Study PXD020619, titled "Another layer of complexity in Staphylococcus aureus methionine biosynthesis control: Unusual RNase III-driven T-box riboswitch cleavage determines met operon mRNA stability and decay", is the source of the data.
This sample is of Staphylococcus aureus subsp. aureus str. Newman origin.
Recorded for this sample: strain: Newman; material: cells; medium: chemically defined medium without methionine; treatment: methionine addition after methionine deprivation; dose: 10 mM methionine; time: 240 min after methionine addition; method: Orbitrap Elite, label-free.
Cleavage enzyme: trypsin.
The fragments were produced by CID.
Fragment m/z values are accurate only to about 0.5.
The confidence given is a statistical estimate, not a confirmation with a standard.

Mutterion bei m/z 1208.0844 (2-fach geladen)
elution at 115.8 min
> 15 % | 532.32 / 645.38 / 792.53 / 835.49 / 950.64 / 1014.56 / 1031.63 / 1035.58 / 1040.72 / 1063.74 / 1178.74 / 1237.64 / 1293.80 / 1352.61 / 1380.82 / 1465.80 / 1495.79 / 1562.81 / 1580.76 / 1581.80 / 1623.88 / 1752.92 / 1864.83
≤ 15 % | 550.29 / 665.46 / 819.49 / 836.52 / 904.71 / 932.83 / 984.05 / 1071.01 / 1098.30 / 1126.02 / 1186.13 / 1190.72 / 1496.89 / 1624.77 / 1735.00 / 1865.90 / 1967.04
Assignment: [Carbamidomethyl]-YDITIEKDSDDLDGLNYLAGK, probability 0.60; or YD[Carbamidomethyl]ITIEKDSDDLDGLNYLAGK, probability 0.10
Fragment ions, taking the likeliest candidate: 665.46 y6 | 835.49 y8 | 950.64 y9 | 1063.74 y10 | 1178.74 y11 | 1293.80 y12 | 1380.82 y13 | 1495.79 y14 | 1623.88 y15 | 1752.92 y16 | 1967.04 y18 | 984.05 y18^2 | 1040.72 y19^2 | 1098.30 y20^2 | 550.29 b4 | 792.53 b6 | 1035.58 b8 | 1237.64 b10 | 1352.61 b11 | 1465.80 b12 | 1580.76 b13 | 819.49 b14^2 | 1864.83 b16 | 1014.56 b17^2 | 1071.01 b18^2 | 1735.00 y16-H2O | 1031.63 y19-H2O^2 | 645.38 b5-H2O | 1562.81 b13-H2O | 532.32 b4-H2O or y10^2 | 836.52 y8 13C | 1496.89 y14 13C | 1581.80 b13 13C | 1624.77 y15 13C